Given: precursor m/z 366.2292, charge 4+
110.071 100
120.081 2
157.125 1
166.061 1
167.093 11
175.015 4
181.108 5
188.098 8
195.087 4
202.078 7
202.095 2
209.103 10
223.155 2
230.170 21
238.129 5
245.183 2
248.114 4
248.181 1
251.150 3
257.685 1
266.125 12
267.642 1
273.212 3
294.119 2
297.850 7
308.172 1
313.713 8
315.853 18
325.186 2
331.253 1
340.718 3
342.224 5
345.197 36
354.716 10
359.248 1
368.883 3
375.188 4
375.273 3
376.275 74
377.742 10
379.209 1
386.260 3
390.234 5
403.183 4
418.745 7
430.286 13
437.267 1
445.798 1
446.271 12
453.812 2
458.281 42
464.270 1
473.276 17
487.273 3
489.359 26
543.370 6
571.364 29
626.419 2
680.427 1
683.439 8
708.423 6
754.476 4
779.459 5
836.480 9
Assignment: (tmt)-DLLHAGHIK(tmt)
How sure: firm
Next best: none in contention
Mods: a TMT 6/10/11-plex tag on the N-terminus and a TMT 6/10/11-plex tag on K9
Elemental formula: C61[13C]8H114N16[15N]2O16
Theoretical neutral mass: 1460.8869 Da
Precursor error: +0.5 ppm
Matched intensity: 83%
Cleavages seen: 8 of 8
Order not shown by the fragments: none
Matched peaks: 110.071 (imm H) | 167.093 (internal GH-CO) | 181.108 (internal HA-CO) | 195.087 (internal GH) | 209.103 (internal HA) | 223.155 (internal LH-CO) | 230.170 (cleaved tag) | 245.183 (y2 2+) | 251.150 (internal LH) | 266.125 (internal HAG) | 297.850 (y6 3+) | 308.172 (internal GHI) | 313.713 (y3 2+) | 325.186 (b7 3+) | 342.224 (y4 2+) | 345.197 (b1) | 354.716 (b4 2+) | 359.248 (y1-NH3) | 376.275 (y1) | 377.742 (y5 2+) | 379.209 (internal LHAG) | 390.234 (b5 2+) | 403.183 (internal HAGH) | 418.745 (b6 2+) | 430.286 (a2) | 446.271 (y6 2+) | 458.281 (b2) | 487.273 (b7 2+) | 489.359 (y2) | 543.370 (a3) | 571.364 (b3) | 626.419 (y3) | 680.427 (a4) | 683.439 (y4) | 708.423 (b4) | 754.476 (y5) | 779.459 (b5) | 836.480 (b6)

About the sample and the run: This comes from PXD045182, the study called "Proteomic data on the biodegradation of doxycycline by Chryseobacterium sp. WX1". Species of origin: Chryseobacterium sp. P567. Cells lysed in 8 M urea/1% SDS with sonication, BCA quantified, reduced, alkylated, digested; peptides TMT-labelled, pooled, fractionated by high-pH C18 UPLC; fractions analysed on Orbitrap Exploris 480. Digestion was done with trypsin. Instrument = Orbitrap Exploris 480; fragmentation = HCD.